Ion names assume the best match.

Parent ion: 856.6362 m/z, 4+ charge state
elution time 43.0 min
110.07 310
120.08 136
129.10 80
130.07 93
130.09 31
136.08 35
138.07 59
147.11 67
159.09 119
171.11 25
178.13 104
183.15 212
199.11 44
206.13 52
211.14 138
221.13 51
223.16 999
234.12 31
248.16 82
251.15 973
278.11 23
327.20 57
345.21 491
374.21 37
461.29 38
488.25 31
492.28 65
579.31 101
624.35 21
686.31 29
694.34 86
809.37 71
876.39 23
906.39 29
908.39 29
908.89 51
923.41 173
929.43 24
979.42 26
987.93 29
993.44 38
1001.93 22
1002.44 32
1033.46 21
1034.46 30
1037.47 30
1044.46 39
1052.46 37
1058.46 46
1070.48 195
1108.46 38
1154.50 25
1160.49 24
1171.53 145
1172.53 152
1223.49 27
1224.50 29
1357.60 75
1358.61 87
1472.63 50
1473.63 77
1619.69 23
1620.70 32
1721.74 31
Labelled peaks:
147.11: y1
248.16: y2
345.21: y3
492.28: y4
1058.46: y26^3
251.15: b2
461.29: b4
624.35: b5
129.10: y1-H2O
130.09: y1-NH3
327.20: y3-H2O
223.16: a2
171.11: internal PT-CO
183.15: internal LP-CO
199.11: internal PT
211.14: internal LP
278.11: internal YN
374.21: internal PIY
488.25: internal PIYN
110.07: H immonium
120.08: F immonium
136.08: Y immonium
159.09: W immonium
Interpretation: HLPIYNM[+15.9949]DKDNDKTTFDW[+31.9898]TFNDDGFPTK
Match confidence: 30%
Other contenders: none found

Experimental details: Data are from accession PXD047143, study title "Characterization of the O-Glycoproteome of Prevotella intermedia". Source species: Prevotella intermedia ATCC 25611 = DSM 20706. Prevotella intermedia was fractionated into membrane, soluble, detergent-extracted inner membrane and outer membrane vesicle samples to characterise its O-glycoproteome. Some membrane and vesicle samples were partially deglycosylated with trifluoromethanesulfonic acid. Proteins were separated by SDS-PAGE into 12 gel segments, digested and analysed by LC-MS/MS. Conditions of this sample: strain: ATCC 25611. Proteins were proteolysed with trypsin. MS/MS acquired on Orbitrap Fusion Lumos.